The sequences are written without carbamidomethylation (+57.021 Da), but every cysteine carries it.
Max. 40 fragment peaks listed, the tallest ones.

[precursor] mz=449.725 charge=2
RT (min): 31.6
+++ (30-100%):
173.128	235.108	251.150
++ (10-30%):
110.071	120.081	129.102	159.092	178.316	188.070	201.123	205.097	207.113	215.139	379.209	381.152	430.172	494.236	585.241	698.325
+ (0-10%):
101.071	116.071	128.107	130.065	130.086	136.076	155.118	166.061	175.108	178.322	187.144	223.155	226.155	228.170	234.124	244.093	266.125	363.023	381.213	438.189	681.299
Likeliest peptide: TVLHQDW - 0.85
Mods: none; Molecular formula: C41H59N11O12; Bond coverage: 3 of 6; Neutral mass: 897.435 Da
Assignments:
mz,ion
101.071,imm. Q
110.071,imm. H
159.092,imm. W
173.128,a2
201.123,b2
205.097,y1
379.209,int(LHQ)
381.152,int(HQD)
430.172,y3-H2O
494.236,int(LHQD)
585.241,y4
681.299,y5-NH3
698.325,y5

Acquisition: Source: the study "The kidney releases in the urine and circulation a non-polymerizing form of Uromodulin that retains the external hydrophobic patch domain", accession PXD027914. The sample analysed here came from Homo sapiens. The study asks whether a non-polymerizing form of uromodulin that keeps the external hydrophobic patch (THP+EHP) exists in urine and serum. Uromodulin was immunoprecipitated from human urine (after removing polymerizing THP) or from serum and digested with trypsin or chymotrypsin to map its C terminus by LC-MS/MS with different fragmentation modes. The sample: method: Orbitrap Fusion Lumos, chymotrypsin digest, EThcD. Cleavage enzyme: chymotrypsin. The method of fragmentation was HCD.